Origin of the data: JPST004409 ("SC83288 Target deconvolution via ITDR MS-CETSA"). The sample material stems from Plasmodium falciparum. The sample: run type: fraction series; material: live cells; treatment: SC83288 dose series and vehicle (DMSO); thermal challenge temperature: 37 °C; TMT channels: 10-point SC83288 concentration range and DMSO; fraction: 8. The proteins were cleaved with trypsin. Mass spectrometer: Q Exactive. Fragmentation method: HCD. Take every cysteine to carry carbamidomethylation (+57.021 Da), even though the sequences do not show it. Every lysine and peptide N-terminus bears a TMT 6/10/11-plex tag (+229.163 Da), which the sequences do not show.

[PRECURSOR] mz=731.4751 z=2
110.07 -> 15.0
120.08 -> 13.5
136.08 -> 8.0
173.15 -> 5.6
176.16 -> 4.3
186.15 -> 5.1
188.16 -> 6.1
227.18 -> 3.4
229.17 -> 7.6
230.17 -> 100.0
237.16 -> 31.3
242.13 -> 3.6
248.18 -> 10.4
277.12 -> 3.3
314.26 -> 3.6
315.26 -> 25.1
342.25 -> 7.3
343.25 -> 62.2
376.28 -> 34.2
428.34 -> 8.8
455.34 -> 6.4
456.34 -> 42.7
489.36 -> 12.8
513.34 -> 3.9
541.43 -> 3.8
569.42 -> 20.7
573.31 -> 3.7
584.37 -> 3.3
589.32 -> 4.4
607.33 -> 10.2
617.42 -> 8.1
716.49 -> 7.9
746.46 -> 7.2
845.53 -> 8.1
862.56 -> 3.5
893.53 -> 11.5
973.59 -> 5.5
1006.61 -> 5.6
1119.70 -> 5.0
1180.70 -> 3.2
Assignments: 376.28 (y(1)), 489.36 (y(2)), 617.42 (y(3)), 746.46 (y(4)), 893.53 (y(5)), 1006.61 (y(6)), 1119.70 (y(7)), 343.25 (b(1)), 456.34 (b(2)), 569.42 (b(3)), 716.49 (b(4)), 845.53 (b(5)), 973.59 (b(6)), 315.26 (a(1)), 428.34 (a(2)), 541.43 (a(3)), 227.18 (internal II), 277.12 (internal FE), 120.08 (imm. F), 230.17 (tag ion)
Peptide candidates:
1) LIIFEQLK [confident, 99%]
Elemental formula: C65[13C]8H122N12[15N]2O16; Precursor mass error: -1.1 ppm; Intensity explained: 73%; Cleavages seen: 7 of 7; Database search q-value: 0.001; Neutral mass: 1460.936 Da